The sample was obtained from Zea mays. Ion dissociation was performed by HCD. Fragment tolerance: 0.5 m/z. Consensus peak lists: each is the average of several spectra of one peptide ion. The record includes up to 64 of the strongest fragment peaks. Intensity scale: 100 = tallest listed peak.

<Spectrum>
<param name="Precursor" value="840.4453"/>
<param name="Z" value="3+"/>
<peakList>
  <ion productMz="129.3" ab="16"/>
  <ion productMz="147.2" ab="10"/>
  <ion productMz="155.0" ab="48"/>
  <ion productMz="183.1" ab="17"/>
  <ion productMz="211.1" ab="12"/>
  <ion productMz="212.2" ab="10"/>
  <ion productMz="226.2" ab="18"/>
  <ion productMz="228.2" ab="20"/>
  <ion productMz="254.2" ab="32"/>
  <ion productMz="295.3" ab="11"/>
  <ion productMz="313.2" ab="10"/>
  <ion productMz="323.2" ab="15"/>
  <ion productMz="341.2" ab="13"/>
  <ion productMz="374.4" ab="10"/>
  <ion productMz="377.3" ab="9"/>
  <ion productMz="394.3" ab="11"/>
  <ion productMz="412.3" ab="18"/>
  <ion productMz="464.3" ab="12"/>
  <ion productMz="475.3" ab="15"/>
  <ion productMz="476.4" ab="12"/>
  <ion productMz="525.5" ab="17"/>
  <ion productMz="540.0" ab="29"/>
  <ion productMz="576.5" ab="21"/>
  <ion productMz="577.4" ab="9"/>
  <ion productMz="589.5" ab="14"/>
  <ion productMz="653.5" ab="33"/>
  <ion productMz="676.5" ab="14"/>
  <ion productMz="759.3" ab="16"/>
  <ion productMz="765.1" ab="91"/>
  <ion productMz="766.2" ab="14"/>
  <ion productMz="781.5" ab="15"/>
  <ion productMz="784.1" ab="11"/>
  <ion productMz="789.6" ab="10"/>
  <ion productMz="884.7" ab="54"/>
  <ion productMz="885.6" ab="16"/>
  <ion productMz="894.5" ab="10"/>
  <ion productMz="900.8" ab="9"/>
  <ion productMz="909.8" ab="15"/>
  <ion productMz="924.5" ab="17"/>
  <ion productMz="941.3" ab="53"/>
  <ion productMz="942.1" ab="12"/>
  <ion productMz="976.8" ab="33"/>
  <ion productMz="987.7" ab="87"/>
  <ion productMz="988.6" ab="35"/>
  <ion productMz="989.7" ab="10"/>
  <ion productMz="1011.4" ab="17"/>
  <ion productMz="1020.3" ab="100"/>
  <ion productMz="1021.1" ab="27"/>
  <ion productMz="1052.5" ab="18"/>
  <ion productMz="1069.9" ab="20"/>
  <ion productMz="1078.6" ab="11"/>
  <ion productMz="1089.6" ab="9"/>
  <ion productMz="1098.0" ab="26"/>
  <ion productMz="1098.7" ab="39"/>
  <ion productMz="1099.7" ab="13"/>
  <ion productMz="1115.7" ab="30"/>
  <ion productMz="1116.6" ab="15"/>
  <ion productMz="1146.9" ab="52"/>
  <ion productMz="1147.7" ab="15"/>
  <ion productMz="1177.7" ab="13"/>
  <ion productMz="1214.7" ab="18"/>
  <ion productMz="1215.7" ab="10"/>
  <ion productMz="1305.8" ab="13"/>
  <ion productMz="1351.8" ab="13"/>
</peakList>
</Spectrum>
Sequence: LNPGVSALSNSQHVQPTNVTTNLK
Confidence in the match: almost certain, 99%
Other candidates: nothing close
Modifications: none | Molecular formula: C107H179N33O37
Fragment ions: [(1020.3, "y19++"), (765.1, "y22+++"), (987.7, "y9"), (884.7, "y16++"), (941.3, "y17++"), (1146.9, "y22++"), (988.6, "y9 isotope"), (653.5, "b13++"), (976.8, "y18++"), (1115.7, "y10"), (576.5, "y5"), (228.2, "b2"), (1069.9, "y20++"), (1214.7, "y11"), (475.3, "y4"), (1116.6, "y10 isotope"), (676.5, "y12++"), (1305.8, "b13"), (1351.8, "y12"), (211.1, "b2-NH3"), (464.3, "b5-NH3"), (784.1, "y14++"), (374.4, "y3"), (789.6, "y7"), (147.2, "y1"), (1215.7, "y11 isotope"), (577.4, "y5 isotope")]